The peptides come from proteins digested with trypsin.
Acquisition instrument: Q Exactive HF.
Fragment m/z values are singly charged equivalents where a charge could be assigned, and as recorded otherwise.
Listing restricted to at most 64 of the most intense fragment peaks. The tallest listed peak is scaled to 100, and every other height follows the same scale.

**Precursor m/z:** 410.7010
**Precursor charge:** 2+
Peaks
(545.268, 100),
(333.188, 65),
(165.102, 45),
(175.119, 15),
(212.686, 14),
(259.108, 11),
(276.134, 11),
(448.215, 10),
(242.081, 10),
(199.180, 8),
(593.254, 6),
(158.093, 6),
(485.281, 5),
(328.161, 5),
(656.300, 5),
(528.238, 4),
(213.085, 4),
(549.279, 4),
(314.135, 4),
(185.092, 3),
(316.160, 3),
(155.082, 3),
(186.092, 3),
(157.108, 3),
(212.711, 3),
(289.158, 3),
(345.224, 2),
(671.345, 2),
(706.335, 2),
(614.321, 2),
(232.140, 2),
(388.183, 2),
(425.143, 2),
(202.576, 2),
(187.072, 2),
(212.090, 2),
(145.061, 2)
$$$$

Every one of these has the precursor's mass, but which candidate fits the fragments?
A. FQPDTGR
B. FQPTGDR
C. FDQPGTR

Option A, FQPDTGR.

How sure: 0.99
Identified fragments:
  157.108 y1-H2O+
  158.093 y1-NH3+
  175.119 y1+
  185.092 int PD-CO
  213.085 int PD
  232.140 y2+
  259.108 b2-NH3+
  276.134 b2+
  314.135 int PDT
  316.160 y3-NH3+
  328.161 y6-H2O++
  333.188 y3+
  448.215 y4+
  528.238 y5-NH3+
  545.268 y5+
  656.300 y6-NH3+